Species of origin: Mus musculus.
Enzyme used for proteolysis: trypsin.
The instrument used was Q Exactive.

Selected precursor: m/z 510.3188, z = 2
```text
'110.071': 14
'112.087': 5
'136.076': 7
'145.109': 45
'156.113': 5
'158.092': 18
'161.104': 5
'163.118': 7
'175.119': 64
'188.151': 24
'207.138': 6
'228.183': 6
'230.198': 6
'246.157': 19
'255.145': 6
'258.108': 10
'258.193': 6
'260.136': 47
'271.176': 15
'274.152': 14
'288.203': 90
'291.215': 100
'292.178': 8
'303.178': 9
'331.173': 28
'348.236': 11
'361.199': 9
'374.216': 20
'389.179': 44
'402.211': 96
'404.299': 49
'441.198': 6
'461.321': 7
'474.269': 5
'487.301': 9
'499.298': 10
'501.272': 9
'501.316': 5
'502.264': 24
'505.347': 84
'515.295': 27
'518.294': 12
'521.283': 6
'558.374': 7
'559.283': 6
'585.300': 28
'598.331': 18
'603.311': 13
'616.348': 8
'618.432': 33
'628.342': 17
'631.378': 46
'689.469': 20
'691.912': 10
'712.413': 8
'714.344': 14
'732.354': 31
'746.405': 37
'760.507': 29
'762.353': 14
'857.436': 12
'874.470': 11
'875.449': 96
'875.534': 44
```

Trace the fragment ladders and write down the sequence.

The uncharged mass of the precursor at m/z 510.3188 (2+) is 1018.623 Da.

From the C-terminus, the y series, with water plus one proton (19.018) as its origin:
y1 291.215: +272.197 = K(+144.10)
y2 404.299: +113.084 = L/I
y3 505.347: +101.048 = T
y4 618.432: +113.085 = L/I
y5 689.469: +71.037 = A
y6 760.507: +71.038 = A
Remaining mass between the last y ion and MH+: 259.12 = D with the terminal +144.10

Series: b; read from: N-terminus; start: a proton (1.007):
b1 260.136: +259.129 = D with the terminal +144.10
b2 331.173: +71.037 = A
b3 402.211: +71.038 = A
b4 515.295: +113.084 = L/I
b5 616.348: +101.053 = T
MH+ minus water minus the last b ion: 385.27 = a mass that would fit K(+144.10) + L/I

Record: peptide (+144.10)-DAAITLK(+144.10), matched; mass 1018.627 Da, calculated. The steps do not tell L from I, so the letters chosen there are not shown by the ladders.

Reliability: very high
Ion assignments:
* 145.109 = intact tag
* 260.136 = b1+
* 291.215 = y1+
* 303.178 = a2+
* 331.173 = b2+
* 374.216 = a3+
* 402.211 = b3+
* 404.299 = y2+
* 487.301 = a4+
* 501.316 = p-H2O++
* 505.347 = y3+
* 515.295 = b4+
* 598.331 = b5-H2O+
* 616.348 = b5+
* 618.432 = y4+
* 689.469 = y5+
* 760.507 = y6+